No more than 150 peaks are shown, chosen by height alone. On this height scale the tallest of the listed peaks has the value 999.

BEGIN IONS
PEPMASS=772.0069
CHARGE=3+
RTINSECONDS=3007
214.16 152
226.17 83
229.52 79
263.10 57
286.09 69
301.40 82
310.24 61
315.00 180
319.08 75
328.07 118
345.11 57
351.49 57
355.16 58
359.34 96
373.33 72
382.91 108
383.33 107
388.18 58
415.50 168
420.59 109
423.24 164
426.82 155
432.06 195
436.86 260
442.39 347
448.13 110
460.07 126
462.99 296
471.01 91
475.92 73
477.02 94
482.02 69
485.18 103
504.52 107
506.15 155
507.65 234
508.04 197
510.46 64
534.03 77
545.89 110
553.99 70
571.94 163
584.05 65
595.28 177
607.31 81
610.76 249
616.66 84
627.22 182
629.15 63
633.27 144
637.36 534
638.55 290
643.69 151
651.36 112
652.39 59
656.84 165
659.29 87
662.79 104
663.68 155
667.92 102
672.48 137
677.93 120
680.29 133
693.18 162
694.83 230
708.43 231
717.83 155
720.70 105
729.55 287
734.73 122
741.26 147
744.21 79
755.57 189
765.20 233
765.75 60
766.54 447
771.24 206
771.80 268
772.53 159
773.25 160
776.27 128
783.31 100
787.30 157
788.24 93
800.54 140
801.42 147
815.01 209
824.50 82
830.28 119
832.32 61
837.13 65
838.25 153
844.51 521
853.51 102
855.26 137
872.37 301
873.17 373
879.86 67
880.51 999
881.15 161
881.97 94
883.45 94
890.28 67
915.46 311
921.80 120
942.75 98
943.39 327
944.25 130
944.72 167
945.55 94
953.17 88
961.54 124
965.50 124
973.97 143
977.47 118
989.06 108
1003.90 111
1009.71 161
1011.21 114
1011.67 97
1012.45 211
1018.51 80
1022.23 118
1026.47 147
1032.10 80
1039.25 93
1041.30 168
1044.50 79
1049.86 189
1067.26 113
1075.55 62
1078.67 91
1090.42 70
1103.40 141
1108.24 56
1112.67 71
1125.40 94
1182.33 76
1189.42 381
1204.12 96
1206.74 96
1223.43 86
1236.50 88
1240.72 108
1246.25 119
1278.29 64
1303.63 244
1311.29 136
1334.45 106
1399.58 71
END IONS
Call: LEREDASAAMDNMDGAELYGR
Confidence in the match: almost certain, 99%
Modifications: none; Chemical formula: C93H148N28O37S2; Calculated monoisotopic mass: 2313.0002 Da; Precursor mass error: -0.6 ppm; Explained intensity: 23%; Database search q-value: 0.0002; Protein match: (thale cress) hypothetical protein (At1g13690, A0A178WKP3); Position in protein: 62-82; Species: Arabidopsis thaliana; Measured neutral mass: 2312.999 Da; Specificity: one end was not made by the enzyme; Order not shown by the fragments: L1-S7, M10-D11, E17-R21
Ion assignments:
319.08 → y5++
436.86 → b8++
595.28 → b11++
637.36 → y5+
638.55 → y5+ isotope
708.43 → y6+
717.83 → b13++
765.20 → y7+
783.31 → b7-H2O+
801.42 → b7+
872.37 → b8+
880.51 → y8+
915.46 → a9+
943.39 → b9+
944.25 → b9+ isotope
1125.40 → y10+
1189.42 → b11+
1303.63 → b12+

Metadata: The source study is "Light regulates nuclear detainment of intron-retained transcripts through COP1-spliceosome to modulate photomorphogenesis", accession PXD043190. Sample from Arabidopsis thaliana. Sample details: genotype: DCS6 overexpression (YFP tag); treatment: immunoprecipitation bait DCS6 (YFP tag). Protease used: trypsin. Fragmentation was carried out by HCD, with Orbitrap Fusion as the instrument. Expect fragment mass errors of up to 0.5 m/z.